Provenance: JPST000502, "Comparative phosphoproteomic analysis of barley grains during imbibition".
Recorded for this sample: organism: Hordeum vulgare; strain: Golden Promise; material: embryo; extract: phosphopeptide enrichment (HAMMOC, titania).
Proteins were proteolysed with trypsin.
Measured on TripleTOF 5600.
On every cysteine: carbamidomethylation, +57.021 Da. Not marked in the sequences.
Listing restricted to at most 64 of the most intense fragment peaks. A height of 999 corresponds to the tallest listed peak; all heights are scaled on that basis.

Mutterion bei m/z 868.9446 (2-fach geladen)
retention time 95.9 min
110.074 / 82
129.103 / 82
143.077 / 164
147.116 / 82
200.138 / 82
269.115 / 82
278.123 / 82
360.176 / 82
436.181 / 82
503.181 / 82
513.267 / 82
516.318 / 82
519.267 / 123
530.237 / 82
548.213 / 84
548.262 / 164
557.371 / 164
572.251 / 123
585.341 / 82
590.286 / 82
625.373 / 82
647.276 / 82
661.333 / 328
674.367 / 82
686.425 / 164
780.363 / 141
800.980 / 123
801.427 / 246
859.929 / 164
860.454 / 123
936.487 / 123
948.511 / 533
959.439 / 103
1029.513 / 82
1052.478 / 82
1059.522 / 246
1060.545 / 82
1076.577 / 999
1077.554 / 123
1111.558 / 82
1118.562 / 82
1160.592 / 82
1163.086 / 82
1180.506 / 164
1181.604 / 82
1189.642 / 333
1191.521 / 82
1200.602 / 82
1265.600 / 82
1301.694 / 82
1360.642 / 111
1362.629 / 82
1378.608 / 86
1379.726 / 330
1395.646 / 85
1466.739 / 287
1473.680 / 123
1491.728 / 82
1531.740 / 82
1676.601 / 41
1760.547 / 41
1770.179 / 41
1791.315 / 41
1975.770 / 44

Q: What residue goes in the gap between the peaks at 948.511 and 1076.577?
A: A residue mass of 128.059, that of glutamine (Q), matches the observed gap of 128.066.

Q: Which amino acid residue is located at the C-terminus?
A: Lysine [K].

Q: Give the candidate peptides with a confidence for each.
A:
- AAGASW(kyn)IQFDEPTLVK (0.90)

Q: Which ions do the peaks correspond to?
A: 557.371 -> y5, 801.427 -> y7, 948.511 -> y8, 1076.577 -> y9, 1189.642 -> y10, 1379.726 -> y11, 1466.739 -> y12, 661.333 -> b7, 1180.506 -> b11, 1378.608 -> b13, 1491.728 -> b14, 129.103 -> y1-18, 1059.522 -> y9-17, 530.237 -> b6-18, 1360.642 -> b13-18, 1473.680 -> b14-18, 859.929 -> prec-18^2

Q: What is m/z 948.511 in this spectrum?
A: The ion observed at m/z 948.511 is y8. It represents the last 8 residues (FDEPTLVK), charge 1+.

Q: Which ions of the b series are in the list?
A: b7, b11, b13 and b14.

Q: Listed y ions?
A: y5, y7, y8, y9, y10, y11 and y12.